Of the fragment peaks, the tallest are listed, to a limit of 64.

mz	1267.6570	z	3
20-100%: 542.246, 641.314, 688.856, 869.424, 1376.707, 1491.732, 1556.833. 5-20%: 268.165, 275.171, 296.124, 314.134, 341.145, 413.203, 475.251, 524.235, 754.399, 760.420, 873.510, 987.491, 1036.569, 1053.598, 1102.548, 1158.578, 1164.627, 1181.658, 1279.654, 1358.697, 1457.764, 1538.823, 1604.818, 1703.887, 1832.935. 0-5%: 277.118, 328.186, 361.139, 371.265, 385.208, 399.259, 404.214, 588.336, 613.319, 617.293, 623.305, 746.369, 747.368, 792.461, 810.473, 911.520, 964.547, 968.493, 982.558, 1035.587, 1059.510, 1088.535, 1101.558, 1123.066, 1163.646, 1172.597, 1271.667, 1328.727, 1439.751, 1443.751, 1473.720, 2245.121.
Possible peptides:
- LTAIGPGTVTAAQFEVPSEVEVIDPN[Deamidated]QYIATLAEGAK	confident
Chemical formula: C170H270N40O58 | Calculated monoisotopic mass: 3799.9408 Da | Backbone bonds with an ion: 23 of 36 | From protein: DNA-directed RNA polymerase subunit alpha (rpoA, P73297) | Residues: 99-135 | Organism: Synechocystis sp. | Observed mass: 3799.949 Da | Residues the ladder does not order: L1-I4, G5-V9, P17-V20, A30-T31, G35-K37
Interpreted peaks: 1376.707 = y13 | 688.856 = y13^2 | 542.246 = int(PSEVE) | 1491.732 = y14 | 1556.833 = b16 | 641.314 = int(PSEVEV) | 1604.818 = y15 | 1279.654 = y12 | 413.203 = int(EVPS) | 1036.569 = y10 | 760.420 = y8 | 314.134 = int(PSE) | 1538.823 = b16-H2O | 1164.627 = y11 | 296.124 = int(PSE-H2O) | 475.251 = y5 | 1457.764 = b15 | 1181.658 = b13 | 275.171 = y3 | 1703.887 = y16 | 873.510 = y9 | 1832.935 = y17 | 1358.697 = y13-H2O | 341.145 = int(PN[Deamidated]Q) | 1053.598 = b12 | 268.165 = b3-H2O | 810.473 = b9 | 404.214 = y4 | 982.558 = b11 | 792.461 = b9-H2O | 964.547 = b11-H2O | 588.336 = y6 | 1328.727 = b14 | 746.369 = y14^2 | 1123.066 = y21^2 | 617.293 = int(PN[Deamidated]QYI) | 2245.121 = y21 | 911.520 = b10 | 1473.720 = y14-H2O | 1172.597 = y22^2 | 1035.587 = b12-H2O | 328.186 = int(VEV) | 399.259 = b4 | 1439.751 = b15-H2O | 277.118 = int(FE) | 371.265 = a4 | 1163.646 = b13-H2O

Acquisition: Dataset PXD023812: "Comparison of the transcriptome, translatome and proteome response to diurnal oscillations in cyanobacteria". In terms of species, the sample is from Synechocystis sp. PCC 6803 substr. GT-I. Sample conditions: strain: PCC 6803 substrain GT-I; material: cells; medium: BG-11; setting: turbidostat photobioreactor, artificial day-night light regime, 7% CO2. The protease here was trypsin. Run on Q Exactive HF, fragmented with HCD.